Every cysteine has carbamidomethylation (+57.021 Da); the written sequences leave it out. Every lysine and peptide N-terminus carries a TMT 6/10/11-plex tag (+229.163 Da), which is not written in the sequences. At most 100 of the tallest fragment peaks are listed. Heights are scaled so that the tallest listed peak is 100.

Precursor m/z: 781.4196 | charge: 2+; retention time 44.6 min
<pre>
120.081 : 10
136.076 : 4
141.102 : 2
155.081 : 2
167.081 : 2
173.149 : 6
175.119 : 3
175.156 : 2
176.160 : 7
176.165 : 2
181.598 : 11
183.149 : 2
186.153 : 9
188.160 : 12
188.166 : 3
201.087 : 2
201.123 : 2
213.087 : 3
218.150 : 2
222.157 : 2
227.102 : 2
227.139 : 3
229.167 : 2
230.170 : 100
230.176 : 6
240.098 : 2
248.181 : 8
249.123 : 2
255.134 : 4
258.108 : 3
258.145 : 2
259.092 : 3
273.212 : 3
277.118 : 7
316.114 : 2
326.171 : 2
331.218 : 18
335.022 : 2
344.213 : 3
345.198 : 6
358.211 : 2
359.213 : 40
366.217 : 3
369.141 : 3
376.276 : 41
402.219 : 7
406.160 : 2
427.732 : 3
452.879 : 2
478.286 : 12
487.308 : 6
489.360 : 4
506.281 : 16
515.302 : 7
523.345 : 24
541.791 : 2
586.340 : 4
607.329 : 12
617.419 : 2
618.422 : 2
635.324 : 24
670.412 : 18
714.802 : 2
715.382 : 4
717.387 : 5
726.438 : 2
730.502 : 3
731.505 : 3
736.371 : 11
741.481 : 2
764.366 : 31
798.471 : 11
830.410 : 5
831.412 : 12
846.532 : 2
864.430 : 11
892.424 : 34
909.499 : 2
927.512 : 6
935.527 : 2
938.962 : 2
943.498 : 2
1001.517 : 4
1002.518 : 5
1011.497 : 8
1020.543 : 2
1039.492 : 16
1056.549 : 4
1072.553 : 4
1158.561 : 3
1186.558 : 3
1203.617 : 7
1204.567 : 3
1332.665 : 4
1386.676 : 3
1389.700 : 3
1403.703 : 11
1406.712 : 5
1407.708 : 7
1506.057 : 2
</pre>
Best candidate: EFEEQFFK [secure]
Formula: C69[13C]8H110N12[15N]2O20 | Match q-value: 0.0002 | Protein match: Family with sequence similarity 13, member C (Fam13c, A0ABK0LGU6) | Position in protein: 667-674 | Organism: Rattus norvegicus | Neutral mass: 1560.825 Da | Residues the ladder does not order: none
Interpreted peaks: immonium F at 120.081, tag ion at 230.170, int EQ-H2O at 240.098, int FE-CO at 249.123, int EQ at 258.108, int EE at 259.092, int FE at 277.118, a1 at 331.218, b1 at 359.213, y1 at 376.276, int FEE at 406.160, a2 at 478.286, b2 at 506.281, y2 at 523.345, a3 at 607.329, b3 at 635.324, y3 at 670.412, a4 at 736.371, b4 at 764.366, y4 at 798.471, a5 at 864.430, b5 at 892.424, y5-H2O at 909.499, y5 at 927.512, a6 at 1011.497, b6 at 1039.492, y6 at 1056.549, a7 at 1158.561, b7 at 1186.558, y7 at 1203.617
Apparently also in the isolation window: DGLAEDLGALK [z=2] - b2 at 402.219, y2 at 489.360, b3 at 515.302, b4 at 586.340, y4 at 617.419, b5 at 715.382, y5 at 730.502, b6 at 830.410, b7 at 943.498

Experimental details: Organism(s): Rattus norvegicus. Sample details: material: whole brain. Digestion enzyme: trypsin. The instrument in this experiment was Orbitrap Fusion; ions were fragmented by HCD.